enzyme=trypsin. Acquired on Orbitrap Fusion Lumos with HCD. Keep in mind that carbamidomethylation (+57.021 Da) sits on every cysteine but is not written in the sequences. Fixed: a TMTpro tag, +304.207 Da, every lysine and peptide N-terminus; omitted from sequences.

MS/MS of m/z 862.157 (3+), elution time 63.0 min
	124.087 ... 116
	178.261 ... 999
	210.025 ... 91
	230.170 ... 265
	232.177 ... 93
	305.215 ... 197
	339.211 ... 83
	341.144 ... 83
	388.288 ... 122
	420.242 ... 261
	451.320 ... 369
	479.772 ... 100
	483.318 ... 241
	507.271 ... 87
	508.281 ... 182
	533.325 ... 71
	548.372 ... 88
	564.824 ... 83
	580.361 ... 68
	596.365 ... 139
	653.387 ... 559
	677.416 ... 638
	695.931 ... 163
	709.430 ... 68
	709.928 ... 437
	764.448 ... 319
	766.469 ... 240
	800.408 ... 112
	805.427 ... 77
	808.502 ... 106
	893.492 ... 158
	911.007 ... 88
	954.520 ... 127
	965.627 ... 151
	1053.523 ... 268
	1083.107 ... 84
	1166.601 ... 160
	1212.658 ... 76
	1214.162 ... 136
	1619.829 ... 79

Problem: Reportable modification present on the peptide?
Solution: No, none.

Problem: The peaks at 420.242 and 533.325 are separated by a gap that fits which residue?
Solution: A difference of 113.083 is observed; it matches leucine or isoleucine (L/I), residue mass 113.084.

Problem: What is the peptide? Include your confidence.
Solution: DLKPENILCESPEK - almost certain

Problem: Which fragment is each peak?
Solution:
677.42,y3
653.39,b6++
709.93,b7++
451.32,y1
764.45,y4
1053.52,y6
420.24,b1
483.32,b3++
766.47,b8++
305.22,tag ion
1166.60,y7
893.49,y5
965.63,b3
596.37,b5++
954.52,b11++
911.01,b10++
1083.11,y13++
339.21,y3++
341.14,PEN internal
1619.83,y11
533.33,b2
580.36,y2

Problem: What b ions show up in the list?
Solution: b1, b2, b3, b5, b6, b7, b8, b10 and b11.

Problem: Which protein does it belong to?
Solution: MAP kinase-interacting serine/threonine-protein kinase 1 (Mknk1, O08605), residues 170 to 183.